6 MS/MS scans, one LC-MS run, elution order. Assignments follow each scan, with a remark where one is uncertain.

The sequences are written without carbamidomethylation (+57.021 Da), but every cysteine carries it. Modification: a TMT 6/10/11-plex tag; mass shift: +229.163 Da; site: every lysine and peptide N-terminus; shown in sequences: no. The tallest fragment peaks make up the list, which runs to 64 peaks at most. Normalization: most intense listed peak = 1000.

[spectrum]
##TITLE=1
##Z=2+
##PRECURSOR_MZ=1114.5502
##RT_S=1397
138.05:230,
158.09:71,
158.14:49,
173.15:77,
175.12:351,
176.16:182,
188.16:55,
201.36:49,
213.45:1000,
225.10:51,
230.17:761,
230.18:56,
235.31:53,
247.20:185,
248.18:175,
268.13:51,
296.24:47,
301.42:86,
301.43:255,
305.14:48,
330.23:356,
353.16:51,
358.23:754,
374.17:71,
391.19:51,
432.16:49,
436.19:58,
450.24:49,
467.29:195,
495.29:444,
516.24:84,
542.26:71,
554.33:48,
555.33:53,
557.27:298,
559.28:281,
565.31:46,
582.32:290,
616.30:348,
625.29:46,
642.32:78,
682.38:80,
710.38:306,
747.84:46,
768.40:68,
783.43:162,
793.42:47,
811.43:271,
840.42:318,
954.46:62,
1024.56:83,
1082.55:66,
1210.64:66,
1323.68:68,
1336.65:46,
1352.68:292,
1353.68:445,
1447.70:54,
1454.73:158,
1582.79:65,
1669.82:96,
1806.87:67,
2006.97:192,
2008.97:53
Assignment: QHSQTPSTLNPTM[Oxidation]PASER selected as M+1 (prob. 65%); alternatively QHSQTPSTLNP[Oxidation]TMPASER selected as M+1 (prob. 25%)
Source protein: Ras/Rap GTPase-activating protein SynGAP (Syngap1, F6SEU4)
Protein's organism: Mus musculus
Interpreted peaks, assuming the first:
| m/z | ion |
|---|---|
| 158.09 | y_1-NH3 |
| 175.12 | y_1 |
| 230.17 | intact tag |
| 330.23 | a_1 |
| 353.16 | internal HSQ |
| 358.23 | b_1 |
| 374.17 | y_3-NH3 |
| 391.19 | y_3 |
| 467.29 | a_2 |
| 495.29 | b_2 |
| 542.26 | y_5-NH3 |
| 554.33 | a_3 |
| 555.33 | a_3 13C |
| 557.27 | y_10-H2O++ |
| 559.28 | y_5 |
| 582.32 | b_3 |
| 642.32 | y_6-CH4SO |
| 682.38 | a_4 |
| 710.38 | b_4 |
| 783.43 | a_5 |
| 793.42 | b_5-H2O |
| 811.43 | b_5 |
| 840.42 | y_8-CH4SO |
| 954.46 | y_9-CH4SO |
| 1323.68 | b_10 |
| 1352.68 | y_13-CH4SO |
| 1353.68 | y_13-CH4SO 13C |

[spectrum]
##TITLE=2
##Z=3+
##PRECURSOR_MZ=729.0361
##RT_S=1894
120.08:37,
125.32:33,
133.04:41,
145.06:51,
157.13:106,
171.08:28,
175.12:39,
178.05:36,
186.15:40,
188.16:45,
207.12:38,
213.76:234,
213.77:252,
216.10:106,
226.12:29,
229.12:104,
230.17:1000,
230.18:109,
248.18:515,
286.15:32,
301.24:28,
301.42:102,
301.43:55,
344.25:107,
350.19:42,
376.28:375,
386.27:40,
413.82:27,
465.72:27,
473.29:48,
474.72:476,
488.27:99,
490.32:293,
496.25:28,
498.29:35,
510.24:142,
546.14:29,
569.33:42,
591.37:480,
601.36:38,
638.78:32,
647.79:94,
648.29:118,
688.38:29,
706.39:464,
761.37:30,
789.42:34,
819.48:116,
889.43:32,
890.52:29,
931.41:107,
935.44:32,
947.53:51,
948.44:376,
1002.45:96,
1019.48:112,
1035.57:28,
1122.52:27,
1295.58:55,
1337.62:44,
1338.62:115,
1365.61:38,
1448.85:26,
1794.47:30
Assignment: REACSDAMSGAIDTNK selected as M+1 (prob. 99%)
Modified residues: only the fixed ones
Elemental formula: C82[13C]8H152N24[15N]2O32S2
Share of listed intensity explained: 68%
Bond coverage: 10 of 15
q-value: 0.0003
Source protein: G-protein coupled receptor-associated sorting protein 1 (Gprasp1, Q5U4C1)
Protein's organism: Mus musculus
Interpreted peaks:
| m/z | ion |
|---|---|
| 133.04 | imm. C(cam) |
| 145.06 | internal SG |
| 216.10 | internal TN |
| 229.12 | internal ID |
| 230.17 | intact tag |
| 376.28 | y_1 |
| 386.27 | b_1 |
| 465.72 | b_6-H2O++ |
| 473.29 | y_2-NH3 |
| 474.72 | b_6++ |
| 490.32 | y_2 |
| 498.29 | b_2-NH3 |
| 510.24 | b_7++ |
| 569.33 | b_3-NH3 |
| 591.37 | y_3 |
| 638.78 | b_10-H2O++ |
| 647.79 | b_10++ |
| 648.29 | b_10++ 13C |
| 688.38 | y_4-H2O |
| 706.39 | y_4 |
| 819.48 | y_5 |
| 890.52 | y_6 |
| 931.41 | b_6-NH3 |
| 947.53 | y_7 |
| 948.44 | b_6 |
| 1002.45 | b_7-NH3 |
| 1019.48 | b_7 |
| 1337.62 | a_11 |
| 1338.62 | a_11 13C |
| 1365.61 | b_11 |

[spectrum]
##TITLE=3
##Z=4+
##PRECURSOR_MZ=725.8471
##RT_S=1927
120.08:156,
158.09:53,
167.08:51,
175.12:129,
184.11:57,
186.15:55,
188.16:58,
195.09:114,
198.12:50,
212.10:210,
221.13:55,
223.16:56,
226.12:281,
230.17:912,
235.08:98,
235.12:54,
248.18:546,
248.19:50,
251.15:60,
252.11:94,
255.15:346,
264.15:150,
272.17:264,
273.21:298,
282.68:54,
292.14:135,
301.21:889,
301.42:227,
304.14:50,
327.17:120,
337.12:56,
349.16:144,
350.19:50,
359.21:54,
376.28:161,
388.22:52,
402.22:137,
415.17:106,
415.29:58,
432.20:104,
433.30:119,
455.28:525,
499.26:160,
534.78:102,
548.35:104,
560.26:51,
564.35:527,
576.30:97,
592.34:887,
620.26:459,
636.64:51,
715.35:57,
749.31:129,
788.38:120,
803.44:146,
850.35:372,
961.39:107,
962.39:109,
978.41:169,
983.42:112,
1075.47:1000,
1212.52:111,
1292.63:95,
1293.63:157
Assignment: APGHPNHGATFEELHPQTEGMCPR selected as M+1 (prob. 99%)
Modified residues: only the fixed ones
Elemental formula: C121[13C]4H188N37[15N]O38S2
Share of listed intensity explained: 78%
Bond coverage: 15 of 23
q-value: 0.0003
Source protein: FERM and PDZ domain-containing protein 4 (Frmpd4, A2AFR3)
Protein's organism: Mus musculus
Interpreted peaks:
| m/z | ion |
|---|---|
| 120.08 | imm. F |
| 158.09 | y_1-NH3 |
| 175.12 | y_1 |
| 184.11 | internal PN-CO |
| 195.09 | internal GH |
| 198.12 | internal PQ-CO |
| 212.10 | internal PN |
| 223.16 | internal LH-CO |
| 226.12 | internal PQ |
| 230.17 | intact tag |
| 235.12 | internal HP |
| 251.15 | internal LH |
| 252.11 | internal NH |
| 255.15 | y_2-NH3 |
| 272.17 | y_2 |
| 273.21 | a_1 |
| 292.14 | internal PGH |
| 301.21 | b_1 |
| 327.17 | internal PQT |
| 349.16 | internal HPN |
| 402.22 | b_6++ |
| 415.17 | y_3-NH3 |
| 432.20 | y_3 |
| 455.28 | b_3 |
| 499.26 | b_8++ |
| 534.78 | b_9++ |
| 564.35 | a_4 |
| 576.30 | b_10-H2O++ |
| 592.34 | b_4 |
| 620.26 | y_5 |
| 749.31 | y_6 |
| 803.44 | b_6 |
| 850.35 | y_7 |
| 961.39 | y_8-NH3 |
| 962.39 | y_8-NH3 13C |
| 978.41 | y_8 |
| 1075.47 | y_9 |
| 1212.52 | y_10 |

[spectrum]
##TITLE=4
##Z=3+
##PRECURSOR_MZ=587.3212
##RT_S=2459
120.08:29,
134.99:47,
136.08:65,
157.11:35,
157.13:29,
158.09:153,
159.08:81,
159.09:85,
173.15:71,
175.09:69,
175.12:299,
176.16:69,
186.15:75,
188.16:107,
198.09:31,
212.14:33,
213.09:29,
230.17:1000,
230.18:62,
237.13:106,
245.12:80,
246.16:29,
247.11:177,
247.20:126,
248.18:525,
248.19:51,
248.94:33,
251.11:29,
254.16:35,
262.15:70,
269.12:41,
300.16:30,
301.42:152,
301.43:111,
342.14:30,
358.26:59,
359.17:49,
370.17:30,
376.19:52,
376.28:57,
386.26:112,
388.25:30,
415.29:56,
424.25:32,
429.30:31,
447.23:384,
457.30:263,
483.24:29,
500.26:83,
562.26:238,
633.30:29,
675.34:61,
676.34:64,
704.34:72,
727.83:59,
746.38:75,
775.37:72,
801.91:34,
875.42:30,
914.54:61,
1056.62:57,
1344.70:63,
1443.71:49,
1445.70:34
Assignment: WGCAAAGKPRPM (prob. 90%)
Modified residues: only the fixed ones
Elemental formula: C72[13C]8H128N20[15N]2O18S2
Share of listed intensity explained: 29%
Bond coverage: 7 of 11
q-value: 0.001
Source protein: Contactin-2 (Cntn2, Q61330)
Protein's organism: Mus musculus
Interpreted peaks:
| m/z | ion |
|---|---|
| 159.09 | imm. W |
| 230.17 | intact tag |
| 247.11 | y_2 |
| 388.25 | a_1 |
| 483.24 | y_4-NH3 |
| 500.26 | y_4 |
| 633.30 | b_3 |
| 676.34 | a_4 |
| 704.34 | b_4 |
| 775.37 | b_5 |
| 914.54 | y_6 |
| 1056.62 | y_8 |
| 1344.70 | y_11 |

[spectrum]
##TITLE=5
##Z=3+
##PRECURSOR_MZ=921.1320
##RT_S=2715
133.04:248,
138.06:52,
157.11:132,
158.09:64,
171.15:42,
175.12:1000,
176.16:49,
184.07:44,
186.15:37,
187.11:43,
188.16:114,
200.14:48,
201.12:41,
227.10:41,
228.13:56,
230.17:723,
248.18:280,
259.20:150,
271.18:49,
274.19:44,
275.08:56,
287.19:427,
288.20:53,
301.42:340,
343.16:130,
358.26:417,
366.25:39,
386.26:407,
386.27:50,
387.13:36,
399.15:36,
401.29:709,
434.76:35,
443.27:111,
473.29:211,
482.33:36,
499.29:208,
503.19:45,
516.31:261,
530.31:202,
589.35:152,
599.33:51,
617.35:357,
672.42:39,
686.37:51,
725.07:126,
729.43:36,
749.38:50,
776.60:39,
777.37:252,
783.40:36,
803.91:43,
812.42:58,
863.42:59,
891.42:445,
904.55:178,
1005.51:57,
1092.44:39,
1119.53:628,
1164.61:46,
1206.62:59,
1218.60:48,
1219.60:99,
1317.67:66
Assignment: GVSGSCNIDVVCPEGDGRRDIIR selected as M+1 (prob. 98%)
Modified residues: only the fixed ones
Elemental formula: C109[13C]4H191N36[15N]O39S2
Share of listed intensity explained: 81%
Bond coverage: 16 of 22
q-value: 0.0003
Source protein: Protease 1 (P15636)
Protein's organism: Achromobacter lyticus
Interpreted peaks:
| m/z | ion |
|---|---|
| 133.04 | imm. C(cam) |
| 157.11 | y_1-H2O |
| 158.09 | y_1-NH3 |
| 175.12 | y_1 |
| 187.11 | internal VS |
| 200.14 | internal NI-CO |
| 227.10 | internal PE |
| 228.13 | internal NI |
| 230.17 | intact tag |
| 259.20 | a_1 |
| 271.18 | y_2-NH3 |
| 275.08 | internal CN |
| 287.19 | b_1 |
| 288.20 | y_2 |
| 343.16 | internal NID |
| 358.26 | a_2 |
| 386.26 | b_2 |
| 387.13 | internal CPE |
| 399.15 | internal PEGD |
| 401.29 | y_3 |
| 434.76 | y_7-NH3++ |
| 443.27 | y_7++ |
| 473.29 | b_3 |
| 499.29 | y_4-NH3 |
| 503.19 | internal CNID |
| 516.31 | y_4 |
| 530.31 | b_4 |
| 589.35 | a_5 |
| 599.33 | b_5-H2O |
| 617.35 | b_5 |
| 672.42 | y_5 |
| 749.38 | a_6 |
| 777.37 | b_6 |
| 812.42 | y_14-H2O++ |
| 863.42 | a_7 |
| 891.42 | b_7 |
| 1119.53 | b_9 |
| 1218.60 | b_10 |
| 1219.60 | b_10 13C |
| 1317.67 | b_11 |

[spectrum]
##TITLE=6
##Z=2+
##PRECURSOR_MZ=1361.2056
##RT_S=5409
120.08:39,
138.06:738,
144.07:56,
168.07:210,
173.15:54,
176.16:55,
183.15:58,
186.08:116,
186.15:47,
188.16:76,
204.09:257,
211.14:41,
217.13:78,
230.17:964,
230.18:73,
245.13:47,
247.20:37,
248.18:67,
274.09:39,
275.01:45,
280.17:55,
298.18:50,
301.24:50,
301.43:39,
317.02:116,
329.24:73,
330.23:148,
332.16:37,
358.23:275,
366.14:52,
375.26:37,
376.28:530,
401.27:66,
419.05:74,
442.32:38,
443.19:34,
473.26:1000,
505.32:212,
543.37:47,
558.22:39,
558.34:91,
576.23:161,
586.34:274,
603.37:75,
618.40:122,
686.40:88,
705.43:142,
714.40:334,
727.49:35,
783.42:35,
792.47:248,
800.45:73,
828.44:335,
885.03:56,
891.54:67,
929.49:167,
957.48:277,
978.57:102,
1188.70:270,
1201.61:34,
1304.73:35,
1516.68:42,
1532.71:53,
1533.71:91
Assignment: QDLQNEPFSEDPLSVSSLEK selected as M+1 (prob. 99%)
Modified residues: only the fixed ones
Elemental formula: C113[13C]8H192N26[15N]2O42
Share of listed intensity explained: 70%
Bond coverage: 15 of 19
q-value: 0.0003
Source protein: Serine/threonine-protein kinase LMTK2 (Lmtk2, Q3TYD6)
Protein's organism: Mus musculus
Interpreted peaks:
| m/z | ion |
|---|---|
| 120.08 | imm. F |
| 183.15 | internal PL-CO |
| 211.14 | internal PL |
| 217.13 | internal PF-CO |
| 230.17 | intact tag |
| 245.13 | internal PF |
| 280.17 | internal PLS-H2O |
| 298.18 | internal PLS |
| 330.23 | a_1 |
| 332.16 | internal PFS |
| 358.23 | b_1 |
| 376.28 | y_1 |
| 473.26 | b_2 |
| 505.32 | y_2 |
| 558.34 | a_3 |
| 576.23 | internal PFSED |
| 586.34 | b_3 |
| 618.40 | y_3 |
| 686.40 | a_4 |
| 705.43 | y_4 |
| 714.40 | b_4 |
| 792.47 | y_5 |
| 800.45 | a_5 |
| 828.44 | b_5 |
| 891.54 | y_6 |
| 929.49 | a_6 |
| 957.48 | b_6 |
| 978.57 | y_7 |
| 1188.70 | y_9 |
| 1201.61 | b_8 |
| 1532.71 | b_11 |
| 1533.71 | b_11 13C |

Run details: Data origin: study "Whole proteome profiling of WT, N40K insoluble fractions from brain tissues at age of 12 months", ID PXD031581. The biological source of the sample is Mus musculus. Sample details: run type: fraction series; material: hippocampus; time: 12 months of age; extract: RIPA-insoluble fraction (8 M urea, 2% SDS); tmt mix: wild type and N40K transgenic; fraction: 30. The proteins underwent trypsin digestion. Data were collected with HCD fragmentation on Q Exactive HF.